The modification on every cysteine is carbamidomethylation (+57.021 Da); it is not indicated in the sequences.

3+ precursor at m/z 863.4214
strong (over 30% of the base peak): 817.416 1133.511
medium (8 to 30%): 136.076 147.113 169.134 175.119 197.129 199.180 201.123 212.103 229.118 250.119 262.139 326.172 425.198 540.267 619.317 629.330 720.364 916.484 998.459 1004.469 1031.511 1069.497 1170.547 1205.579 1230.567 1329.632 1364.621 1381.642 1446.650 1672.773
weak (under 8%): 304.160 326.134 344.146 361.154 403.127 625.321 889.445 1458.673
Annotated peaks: 175.119 y1 +R, 619.317 y5, 720.364 y6 +T, 817.416 y7 +P, 916.484 y8 +V, 1031.511 y9 +D, 889.445 b7, 1004.469 b8 +D, 1133.511 b9 +E, 1230.567 b10 +P, 1329.632 b11 +V, 1458.673 b12 +E, 1672.773 b14 +VD, 199.180 a2, 169.134 int(PV-28), 197.129 int(PV), 201.123 int(VE-28), 229.118 int(VE), 326.134 int(EVD-18), 326.172 int(EPV), 344.146 int(EVD), 540.267 int(PVEVD)
Ranking:
#1 IIFREDDDEPVEVDVPTTTNQR, near certain, 99%
Modifications: none | Calculated mass: 2587.2402 Da | Explained intensity: 69% | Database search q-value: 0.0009 | Neutral mass: 2587.242 Da

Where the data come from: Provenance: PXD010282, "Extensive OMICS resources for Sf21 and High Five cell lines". Species in the dataset: Spodoptera frugiperda and Trichoplusia ni. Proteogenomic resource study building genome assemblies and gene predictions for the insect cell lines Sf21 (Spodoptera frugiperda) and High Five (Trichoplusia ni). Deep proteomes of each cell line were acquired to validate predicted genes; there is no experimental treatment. The sample: strain: Sf21; material: cells; extract: tryptic peptides, high pH reversed-phase prefractionated; method: MaxQuant Andromeda peak list, HCD FTMS. Peptides were produced with trypsin as the protease. Where isotope peaks gave a fragment's charge, it was converted to its singly charged m/z.